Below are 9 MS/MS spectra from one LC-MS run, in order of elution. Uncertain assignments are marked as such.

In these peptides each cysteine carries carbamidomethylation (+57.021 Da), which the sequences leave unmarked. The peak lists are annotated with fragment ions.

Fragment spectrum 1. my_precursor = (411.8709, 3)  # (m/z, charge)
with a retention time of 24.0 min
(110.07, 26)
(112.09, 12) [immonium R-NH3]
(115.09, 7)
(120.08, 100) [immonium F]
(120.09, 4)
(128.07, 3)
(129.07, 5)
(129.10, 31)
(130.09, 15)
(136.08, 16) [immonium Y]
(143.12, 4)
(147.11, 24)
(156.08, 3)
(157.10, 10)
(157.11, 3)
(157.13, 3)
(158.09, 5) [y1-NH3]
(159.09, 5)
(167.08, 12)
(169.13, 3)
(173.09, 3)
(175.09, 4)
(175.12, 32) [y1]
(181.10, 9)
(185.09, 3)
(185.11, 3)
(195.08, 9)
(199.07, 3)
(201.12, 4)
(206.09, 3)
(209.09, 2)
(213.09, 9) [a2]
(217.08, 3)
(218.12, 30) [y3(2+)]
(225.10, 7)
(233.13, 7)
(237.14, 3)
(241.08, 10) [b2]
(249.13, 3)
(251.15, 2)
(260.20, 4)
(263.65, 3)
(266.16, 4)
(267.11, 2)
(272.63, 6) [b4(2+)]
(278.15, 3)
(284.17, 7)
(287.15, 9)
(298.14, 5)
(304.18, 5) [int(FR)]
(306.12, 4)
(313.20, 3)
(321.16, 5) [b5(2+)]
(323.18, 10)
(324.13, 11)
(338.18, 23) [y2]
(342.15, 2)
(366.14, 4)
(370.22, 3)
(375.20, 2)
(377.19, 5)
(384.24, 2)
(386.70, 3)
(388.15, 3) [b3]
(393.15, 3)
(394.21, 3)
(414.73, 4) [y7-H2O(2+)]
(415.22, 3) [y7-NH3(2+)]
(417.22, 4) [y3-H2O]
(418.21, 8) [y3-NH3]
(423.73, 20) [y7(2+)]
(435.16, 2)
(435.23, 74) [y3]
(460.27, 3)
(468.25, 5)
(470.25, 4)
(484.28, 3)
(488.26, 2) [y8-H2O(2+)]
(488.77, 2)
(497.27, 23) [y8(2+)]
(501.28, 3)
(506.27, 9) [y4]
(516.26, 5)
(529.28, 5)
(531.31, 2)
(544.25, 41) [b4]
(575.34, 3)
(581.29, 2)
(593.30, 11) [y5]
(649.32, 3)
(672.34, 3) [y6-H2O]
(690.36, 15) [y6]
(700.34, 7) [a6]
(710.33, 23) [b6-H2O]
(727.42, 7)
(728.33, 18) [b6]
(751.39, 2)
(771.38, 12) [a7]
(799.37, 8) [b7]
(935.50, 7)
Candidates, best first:
* EE[Dehydrated]FRPSAPYR, probability 0.45
* E[Dehydrated]EFRPSAPYR, probability 0.45
The fragments leave the site open.

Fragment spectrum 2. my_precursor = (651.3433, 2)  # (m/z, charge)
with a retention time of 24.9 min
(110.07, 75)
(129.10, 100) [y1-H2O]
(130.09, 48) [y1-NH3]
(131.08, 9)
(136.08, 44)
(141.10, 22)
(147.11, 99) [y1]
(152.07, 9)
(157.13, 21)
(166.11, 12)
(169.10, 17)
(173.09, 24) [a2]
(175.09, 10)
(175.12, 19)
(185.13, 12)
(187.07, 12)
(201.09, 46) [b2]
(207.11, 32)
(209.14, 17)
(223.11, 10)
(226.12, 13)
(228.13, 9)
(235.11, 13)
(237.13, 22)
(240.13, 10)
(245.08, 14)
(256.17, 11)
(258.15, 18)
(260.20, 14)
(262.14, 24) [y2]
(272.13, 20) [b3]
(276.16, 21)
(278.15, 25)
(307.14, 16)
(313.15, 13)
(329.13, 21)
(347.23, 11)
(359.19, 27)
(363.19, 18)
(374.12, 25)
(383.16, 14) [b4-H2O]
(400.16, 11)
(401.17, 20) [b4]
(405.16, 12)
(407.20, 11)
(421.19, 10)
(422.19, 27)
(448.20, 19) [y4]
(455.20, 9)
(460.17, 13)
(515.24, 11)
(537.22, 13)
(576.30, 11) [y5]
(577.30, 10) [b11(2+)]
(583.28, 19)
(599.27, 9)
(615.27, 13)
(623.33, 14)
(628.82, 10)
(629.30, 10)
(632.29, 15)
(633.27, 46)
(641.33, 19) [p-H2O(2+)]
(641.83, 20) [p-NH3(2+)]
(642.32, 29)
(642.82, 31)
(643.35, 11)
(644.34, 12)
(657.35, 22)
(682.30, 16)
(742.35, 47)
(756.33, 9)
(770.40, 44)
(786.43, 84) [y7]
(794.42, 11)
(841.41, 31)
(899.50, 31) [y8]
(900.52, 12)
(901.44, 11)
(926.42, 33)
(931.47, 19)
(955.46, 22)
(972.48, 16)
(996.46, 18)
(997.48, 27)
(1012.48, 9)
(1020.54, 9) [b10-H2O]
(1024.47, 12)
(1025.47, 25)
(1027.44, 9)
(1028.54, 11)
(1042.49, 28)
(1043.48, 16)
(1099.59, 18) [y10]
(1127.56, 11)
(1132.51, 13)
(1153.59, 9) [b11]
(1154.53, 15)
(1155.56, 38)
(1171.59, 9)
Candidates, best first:
* EAAELPIKADDK isolated at M+2, probability 0.90
Likely co-fragmented peptide: RNLENDVNSLK (2+), giving 260.20 y2, 347.23 y3, 742.35 b6, 841.41 b7, 955.46 b8, 1042.49 b9

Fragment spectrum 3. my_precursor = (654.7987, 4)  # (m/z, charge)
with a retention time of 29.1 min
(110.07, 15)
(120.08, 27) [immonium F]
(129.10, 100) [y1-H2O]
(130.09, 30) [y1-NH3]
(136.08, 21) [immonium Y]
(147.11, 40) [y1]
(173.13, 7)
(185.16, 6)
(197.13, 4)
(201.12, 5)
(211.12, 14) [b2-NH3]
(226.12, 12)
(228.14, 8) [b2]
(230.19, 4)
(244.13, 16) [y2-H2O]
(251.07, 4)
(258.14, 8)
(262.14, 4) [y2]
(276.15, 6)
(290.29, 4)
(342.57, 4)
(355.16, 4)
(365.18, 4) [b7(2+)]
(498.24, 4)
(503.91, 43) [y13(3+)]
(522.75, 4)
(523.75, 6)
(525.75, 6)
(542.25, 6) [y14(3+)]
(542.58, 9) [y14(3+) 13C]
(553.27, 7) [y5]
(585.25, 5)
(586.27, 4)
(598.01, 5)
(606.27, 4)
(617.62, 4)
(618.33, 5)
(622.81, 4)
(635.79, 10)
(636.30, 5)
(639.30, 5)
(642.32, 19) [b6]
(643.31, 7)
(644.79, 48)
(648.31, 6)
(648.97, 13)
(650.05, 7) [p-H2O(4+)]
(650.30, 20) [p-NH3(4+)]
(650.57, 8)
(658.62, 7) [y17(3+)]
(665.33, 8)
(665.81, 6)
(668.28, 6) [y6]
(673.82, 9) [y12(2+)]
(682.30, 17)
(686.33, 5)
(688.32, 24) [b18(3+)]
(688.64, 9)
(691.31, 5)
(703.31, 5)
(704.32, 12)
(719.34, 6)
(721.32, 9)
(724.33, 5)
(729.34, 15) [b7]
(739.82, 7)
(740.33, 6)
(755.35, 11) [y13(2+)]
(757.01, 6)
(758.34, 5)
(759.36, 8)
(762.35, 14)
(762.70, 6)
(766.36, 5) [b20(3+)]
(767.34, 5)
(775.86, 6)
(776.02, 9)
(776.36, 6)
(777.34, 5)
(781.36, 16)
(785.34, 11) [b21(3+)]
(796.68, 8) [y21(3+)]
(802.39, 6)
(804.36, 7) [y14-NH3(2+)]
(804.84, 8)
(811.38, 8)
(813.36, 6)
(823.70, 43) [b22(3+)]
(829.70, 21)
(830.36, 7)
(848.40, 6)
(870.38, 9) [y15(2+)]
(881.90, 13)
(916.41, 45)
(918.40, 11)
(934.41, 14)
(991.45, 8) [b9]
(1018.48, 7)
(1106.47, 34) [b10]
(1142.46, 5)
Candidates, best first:
* ARPTTDSFDDYPPRRGDDSFGDK isolated at M+1, probability 0.99

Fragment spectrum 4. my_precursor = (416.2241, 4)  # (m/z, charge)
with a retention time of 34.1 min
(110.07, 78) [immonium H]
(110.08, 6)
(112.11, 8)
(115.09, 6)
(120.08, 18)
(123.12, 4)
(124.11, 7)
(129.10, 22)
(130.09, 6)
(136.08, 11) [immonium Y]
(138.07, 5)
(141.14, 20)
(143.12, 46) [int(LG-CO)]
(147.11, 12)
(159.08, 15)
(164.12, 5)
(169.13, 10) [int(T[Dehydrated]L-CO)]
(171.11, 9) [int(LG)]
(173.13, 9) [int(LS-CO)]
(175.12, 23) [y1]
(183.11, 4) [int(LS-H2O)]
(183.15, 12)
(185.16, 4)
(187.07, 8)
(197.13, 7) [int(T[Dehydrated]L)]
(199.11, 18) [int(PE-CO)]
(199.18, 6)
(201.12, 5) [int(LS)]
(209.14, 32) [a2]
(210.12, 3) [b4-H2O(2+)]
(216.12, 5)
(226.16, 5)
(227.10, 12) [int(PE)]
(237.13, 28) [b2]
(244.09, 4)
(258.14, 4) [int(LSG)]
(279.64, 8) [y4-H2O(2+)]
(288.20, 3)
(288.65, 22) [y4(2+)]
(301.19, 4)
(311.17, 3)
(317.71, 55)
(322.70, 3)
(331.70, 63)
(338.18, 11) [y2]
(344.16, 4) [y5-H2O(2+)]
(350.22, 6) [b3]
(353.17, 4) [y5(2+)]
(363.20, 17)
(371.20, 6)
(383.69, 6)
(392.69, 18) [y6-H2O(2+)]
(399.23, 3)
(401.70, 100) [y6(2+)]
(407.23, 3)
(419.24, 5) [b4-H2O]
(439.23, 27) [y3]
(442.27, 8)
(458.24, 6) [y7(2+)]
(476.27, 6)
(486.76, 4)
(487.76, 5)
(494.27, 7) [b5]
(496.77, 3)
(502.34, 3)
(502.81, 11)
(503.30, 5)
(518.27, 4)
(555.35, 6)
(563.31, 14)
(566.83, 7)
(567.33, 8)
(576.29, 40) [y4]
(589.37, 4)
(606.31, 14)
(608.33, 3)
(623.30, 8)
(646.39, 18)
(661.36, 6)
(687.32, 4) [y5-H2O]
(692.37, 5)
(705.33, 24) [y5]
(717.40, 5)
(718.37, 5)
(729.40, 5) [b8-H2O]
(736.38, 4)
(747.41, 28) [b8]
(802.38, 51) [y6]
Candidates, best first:
* HVLSGT[Dehydrated]LGIPEHTYR, probability 0.75
* HVLS[Dehydrated]GTLGIPEHTYR, probability 0.10
The fragments leave the site open.

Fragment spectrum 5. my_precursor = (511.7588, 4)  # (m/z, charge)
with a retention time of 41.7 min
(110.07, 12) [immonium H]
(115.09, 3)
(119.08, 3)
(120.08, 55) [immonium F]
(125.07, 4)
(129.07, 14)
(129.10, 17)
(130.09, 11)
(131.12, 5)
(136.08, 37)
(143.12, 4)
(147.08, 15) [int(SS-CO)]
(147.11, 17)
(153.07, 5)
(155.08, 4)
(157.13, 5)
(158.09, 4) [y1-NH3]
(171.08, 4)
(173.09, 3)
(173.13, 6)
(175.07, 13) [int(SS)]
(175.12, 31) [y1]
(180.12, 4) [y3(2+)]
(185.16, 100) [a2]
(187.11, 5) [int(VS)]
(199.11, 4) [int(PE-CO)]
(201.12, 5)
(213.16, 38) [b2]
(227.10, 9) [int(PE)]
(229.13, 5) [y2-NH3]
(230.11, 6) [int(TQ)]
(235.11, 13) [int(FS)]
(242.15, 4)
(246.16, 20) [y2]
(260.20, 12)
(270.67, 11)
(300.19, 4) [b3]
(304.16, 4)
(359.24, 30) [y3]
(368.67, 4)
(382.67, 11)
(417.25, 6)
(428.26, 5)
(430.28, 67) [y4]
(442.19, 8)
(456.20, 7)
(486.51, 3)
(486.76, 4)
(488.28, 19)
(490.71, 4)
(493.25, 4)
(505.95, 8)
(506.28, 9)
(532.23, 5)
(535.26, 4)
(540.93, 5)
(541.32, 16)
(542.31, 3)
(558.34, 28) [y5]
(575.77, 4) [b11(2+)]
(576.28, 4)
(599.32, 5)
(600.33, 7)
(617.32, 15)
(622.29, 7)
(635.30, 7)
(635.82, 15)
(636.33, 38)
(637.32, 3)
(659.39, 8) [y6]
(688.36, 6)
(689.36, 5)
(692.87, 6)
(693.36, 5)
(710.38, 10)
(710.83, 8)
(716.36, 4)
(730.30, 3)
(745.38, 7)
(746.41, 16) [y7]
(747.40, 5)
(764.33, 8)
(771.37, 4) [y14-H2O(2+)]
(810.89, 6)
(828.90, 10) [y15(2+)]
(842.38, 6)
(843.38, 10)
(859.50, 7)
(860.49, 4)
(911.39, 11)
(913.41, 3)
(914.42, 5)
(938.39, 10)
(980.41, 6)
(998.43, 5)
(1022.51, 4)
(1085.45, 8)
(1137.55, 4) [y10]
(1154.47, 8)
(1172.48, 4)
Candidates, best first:
* LVSSPEVGHDEFSTQALAR isolated at M+1, probability 0.99

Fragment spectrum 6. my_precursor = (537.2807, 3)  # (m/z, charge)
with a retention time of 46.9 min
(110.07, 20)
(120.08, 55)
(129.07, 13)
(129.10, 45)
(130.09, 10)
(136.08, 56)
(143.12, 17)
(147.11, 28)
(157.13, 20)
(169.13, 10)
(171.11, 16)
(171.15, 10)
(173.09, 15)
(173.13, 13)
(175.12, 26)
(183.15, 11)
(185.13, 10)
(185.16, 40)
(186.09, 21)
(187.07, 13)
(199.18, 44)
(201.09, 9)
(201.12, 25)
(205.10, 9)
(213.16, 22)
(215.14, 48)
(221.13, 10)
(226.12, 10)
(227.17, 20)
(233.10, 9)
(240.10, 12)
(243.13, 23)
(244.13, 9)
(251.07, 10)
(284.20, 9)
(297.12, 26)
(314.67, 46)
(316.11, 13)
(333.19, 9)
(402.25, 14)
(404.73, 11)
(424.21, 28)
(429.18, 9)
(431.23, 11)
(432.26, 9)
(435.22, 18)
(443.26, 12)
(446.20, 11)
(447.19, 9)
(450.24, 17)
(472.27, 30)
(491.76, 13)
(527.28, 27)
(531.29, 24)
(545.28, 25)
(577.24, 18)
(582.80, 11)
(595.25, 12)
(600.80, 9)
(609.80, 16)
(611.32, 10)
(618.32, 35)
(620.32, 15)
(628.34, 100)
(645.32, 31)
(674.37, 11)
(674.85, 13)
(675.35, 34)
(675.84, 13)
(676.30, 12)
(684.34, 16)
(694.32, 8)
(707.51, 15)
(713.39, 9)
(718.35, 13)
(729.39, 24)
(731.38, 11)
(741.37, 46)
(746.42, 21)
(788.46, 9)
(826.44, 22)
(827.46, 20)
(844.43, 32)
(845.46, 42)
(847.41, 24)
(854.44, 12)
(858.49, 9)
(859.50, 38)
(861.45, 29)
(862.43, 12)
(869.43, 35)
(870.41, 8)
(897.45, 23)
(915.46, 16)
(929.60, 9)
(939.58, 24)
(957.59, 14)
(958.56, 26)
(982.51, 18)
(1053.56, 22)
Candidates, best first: not identified

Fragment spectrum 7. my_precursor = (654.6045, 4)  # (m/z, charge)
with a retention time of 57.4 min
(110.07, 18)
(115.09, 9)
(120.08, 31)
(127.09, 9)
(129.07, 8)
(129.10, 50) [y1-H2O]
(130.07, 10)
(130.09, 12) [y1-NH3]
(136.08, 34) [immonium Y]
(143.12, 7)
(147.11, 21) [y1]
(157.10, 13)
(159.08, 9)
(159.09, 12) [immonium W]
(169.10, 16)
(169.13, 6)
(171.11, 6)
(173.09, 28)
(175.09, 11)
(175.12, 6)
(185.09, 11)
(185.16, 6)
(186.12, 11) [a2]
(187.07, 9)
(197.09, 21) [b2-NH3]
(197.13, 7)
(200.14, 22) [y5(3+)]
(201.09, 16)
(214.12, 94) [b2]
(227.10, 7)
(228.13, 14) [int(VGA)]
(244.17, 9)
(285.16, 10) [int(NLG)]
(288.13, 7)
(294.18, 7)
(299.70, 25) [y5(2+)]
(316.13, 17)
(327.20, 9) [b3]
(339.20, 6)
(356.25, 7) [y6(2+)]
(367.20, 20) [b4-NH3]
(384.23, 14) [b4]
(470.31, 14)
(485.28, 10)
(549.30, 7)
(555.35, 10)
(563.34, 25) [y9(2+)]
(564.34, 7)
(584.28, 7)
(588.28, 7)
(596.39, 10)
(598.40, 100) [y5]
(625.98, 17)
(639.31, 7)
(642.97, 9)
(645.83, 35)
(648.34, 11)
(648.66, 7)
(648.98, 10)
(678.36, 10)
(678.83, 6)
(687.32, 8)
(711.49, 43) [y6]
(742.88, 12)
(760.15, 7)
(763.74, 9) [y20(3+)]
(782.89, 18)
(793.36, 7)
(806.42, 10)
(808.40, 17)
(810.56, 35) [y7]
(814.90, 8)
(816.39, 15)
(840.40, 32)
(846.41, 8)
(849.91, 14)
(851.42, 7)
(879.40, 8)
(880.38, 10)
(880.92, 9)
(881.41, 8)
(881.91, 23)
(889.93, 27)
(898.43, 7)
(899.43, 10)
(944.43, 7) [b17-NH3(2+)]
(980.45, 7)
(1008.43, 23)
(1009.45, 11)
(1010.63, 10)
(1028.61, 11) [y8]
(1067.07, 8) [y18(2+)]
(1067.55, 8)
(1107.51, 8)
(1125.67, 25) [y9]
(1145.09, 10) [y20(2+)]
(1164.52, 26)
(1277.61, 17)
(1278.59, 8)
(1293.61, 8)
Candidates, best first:
* VNLGVGAYRTDESQPW[Dioxidation]VLPVVRK, probability 0.40
* none of these, probability 0.60

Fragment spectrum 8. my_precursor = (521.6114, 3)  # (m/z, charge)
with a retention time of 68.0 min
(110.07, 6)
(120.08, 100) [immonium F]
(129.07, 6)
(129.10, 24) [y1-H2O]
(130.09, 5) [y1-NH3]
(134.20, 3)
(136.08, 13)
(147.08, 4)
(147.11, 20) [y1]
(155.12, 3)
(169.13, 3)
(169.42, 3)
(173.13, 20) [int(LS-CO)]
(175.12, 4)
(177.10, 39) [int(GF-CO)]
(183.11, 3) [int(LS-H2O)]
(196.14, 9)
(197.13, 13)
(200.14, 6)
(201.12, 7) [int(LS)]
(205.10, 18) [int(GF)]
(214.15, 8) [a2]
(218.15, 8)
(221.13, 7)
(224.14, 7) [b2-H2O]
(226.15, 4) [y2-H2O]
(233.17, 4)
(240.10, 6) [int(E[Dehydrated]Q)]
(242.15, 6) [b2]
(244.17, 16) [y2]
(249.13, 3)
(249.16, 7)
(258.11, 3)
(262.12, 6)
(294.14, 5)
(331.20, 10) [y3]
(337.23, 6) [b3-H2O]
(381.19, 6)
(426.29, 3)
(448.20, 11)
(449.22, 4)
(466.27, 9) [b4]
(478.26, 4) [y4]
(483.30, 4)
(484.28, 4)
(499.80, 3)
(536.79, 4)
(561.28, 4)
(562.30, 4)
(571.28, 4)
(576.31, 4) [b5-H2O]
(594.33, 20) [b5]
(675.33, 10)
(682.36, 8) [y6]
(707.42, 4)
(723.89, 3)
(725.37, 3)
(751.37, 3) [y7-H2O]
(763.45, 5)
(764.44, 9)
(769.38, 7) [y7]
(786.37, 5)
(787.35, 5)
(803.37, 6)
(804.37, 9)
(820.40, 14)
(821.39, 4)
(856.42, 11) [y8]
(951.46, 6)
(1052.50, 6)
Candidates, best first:
* QIIE[Dehydrated]QLSSGFFSPK, probability 0.40
* QIIEQLS[Dehydrated]SGFFSPK, probability 0.35
* QIIEQLSS[Dehydrated]GFFSPK, probability 0.05
* none of these, probability 0.20
The fragments leave the site open.

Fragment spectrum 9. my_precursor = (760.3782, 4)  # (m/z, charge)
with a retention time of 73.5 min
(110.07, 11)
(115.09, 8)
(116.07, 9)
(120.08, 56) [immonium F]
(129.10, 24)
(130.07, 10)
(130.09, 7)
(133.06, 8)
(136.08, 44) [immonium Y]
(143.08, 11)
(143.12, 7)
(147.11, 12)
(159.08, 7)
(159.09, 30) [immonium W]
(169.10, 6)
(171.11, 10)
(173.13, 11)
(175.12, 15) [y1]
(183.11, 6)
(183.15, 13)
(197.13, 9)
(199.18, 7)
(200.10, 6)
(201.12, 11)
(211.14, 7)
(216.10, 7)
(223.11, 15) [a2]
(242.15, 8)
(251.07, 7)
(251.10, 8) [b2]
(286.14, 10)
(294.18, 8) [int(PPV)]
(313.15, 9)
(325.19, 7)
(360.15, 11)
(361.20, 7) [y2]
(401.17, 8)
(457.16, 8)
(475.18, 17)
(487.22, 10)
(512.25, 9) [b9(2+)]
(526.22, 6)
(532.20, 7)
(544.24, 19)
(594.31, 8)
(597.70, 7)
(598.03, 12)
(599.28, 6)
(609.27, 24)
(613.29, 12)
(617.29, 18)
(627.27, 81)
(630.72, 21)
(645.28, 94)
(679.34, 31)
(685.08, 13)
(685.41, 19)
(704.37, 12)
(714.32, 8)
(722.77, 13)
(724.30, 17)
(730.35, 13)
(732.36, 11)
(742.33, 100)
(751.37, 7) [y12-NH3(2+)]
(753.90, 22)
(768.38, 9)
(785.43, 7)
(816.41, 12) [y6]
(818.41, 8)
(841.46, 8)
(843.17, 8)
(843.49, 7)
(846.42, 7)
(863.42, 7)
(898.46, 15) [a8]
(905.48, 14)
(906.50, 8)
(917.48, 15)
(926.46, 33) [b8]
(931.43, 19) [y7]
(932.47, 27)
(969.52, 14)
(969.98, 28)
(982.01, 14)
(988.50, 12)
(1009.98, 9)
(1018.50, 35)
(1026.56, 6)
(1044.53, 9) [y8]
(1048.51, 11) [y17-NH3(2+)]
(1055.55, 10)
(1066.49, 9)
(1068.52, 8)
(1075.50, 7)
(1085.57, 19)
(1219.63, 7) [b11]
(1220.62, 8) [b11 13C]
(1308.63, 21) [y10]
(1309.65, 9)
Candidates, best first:
* SYAFRGPFPPVWN[Deamidated]PITYLDNNNLWR, probability 0.85
* SYAFRGPFPPVWNPITYLDNNNLWR isolated at M+1, probability 0.05
Deamidation and a 13C precursor both add about 1 Da.

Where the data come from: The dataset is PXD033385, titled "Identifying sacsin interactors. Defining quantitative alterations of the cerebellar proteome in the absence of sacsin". The study covers Homo sapiens and Mus musculus. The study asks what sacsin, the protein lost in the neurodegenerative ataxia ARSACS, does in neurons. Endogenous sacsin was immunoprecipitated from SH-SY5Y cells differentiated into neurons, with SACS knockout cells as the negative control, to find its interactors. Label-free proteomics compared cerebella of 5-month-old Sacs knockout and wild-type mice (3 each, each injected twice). Sample details: strain: C57BL/6; material: cerebellum; genotype: wild type; extract: whole tissue lysate (8 M urea); method: Orbitrap Exploris 480. The digest was prepared with trypsin. Method used for fragmentation: HCD.